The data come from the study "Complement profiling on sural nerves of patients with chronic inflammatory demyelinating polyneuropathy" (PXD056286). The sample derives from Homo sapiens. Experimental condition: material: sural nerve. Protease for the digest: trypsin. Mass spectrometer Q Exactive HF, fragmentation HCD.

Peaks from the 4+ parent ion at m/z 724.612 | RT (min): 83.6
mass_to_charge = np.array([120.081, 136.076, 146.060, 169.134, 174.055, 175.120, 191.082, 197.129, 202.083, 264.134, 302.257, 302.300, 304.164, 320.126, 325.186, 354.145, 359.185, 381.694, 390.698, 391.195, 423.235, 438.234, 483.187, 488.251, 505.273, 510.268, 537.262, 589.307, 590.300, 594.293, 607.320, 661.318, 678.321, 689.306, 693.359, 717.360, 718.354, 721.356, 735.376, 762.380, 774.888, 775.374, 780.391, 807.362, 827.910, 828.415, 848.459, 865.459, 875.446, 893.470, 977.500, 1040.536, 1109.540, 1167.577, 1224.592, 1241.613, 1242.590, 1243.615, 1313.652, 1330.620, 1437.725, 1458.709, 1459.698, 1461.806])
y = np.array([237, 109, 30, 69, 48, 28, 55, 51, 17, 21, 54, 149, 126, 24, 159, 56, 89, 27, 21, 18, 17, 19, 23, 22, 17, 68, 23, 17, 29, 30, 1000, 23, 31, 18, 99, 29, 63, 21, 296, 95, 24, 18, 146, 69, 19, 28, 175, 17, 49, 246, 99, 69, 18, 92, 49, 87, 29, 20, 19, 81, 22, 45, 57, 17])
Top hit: KASYSGVSLFSNPVQYW[+3.9949]EIQPSTFR
Probability: 90%
Modifications: oxidation to kynurenine on W17
Molecular formula: C133H195N33O40
Protein's organism: Homo sapiens
Ion assignments: 607.320 -> y5; 735.376 -> y6; 893.470 -> b9; 120.081 -> immonium F; 848.459 -> y7; 325.186 -> int PVQ; 780.391 -> b8; 304.164 -> y5^2; 136.076 -> immonium Y; 693.359 -> b7; 977.500 -> y8; 762.380 -> b8-H2O; 1167.577 -> y9; 359.185 -> y6-H2O^2; 1241.613 -> b12; 1330.620 -> y10; 1040.536 -> b10; 169.134 -> int PV-CO; 807.362 -> int PVQYW[+3.9949]E; 510.268 -> y4; 718.354 -> y6-NH3; 354.145 -> int YW[+3.9949]; 197.129 -> int PV; 1224.592 -> b12-NH3; 875.446 -> b9-H2O; 1458.709 -> y11; 678.321 -> int PVQYW[+3.9949]; 594.293 -> b6; 590.300 -> y5-NH3; 717.360 -> y6-H2O; 175.120 -> y1; 828.415 -> y13^2 M+1; 381.694 -> b8-H2O^2; 320.126 -> int W[+3.9949]E; 774.888 -> b15-NH3^2; 483.187 -> int YW[+3.9949]E; 537.262 -> b5; 661.318 -> b13-NH3^2; 488.251 -> int PVQY; 1437.725 -> b14; 390.698 -> b8^2; 438.234 -> b9-H2O^2; 827.910 -> y13^2; 1109.540 -> b11-H2O; 391.195 -> int VQY; 589.307 -> y5-H2O; 423.235 -> y3; 202.083 -> int SN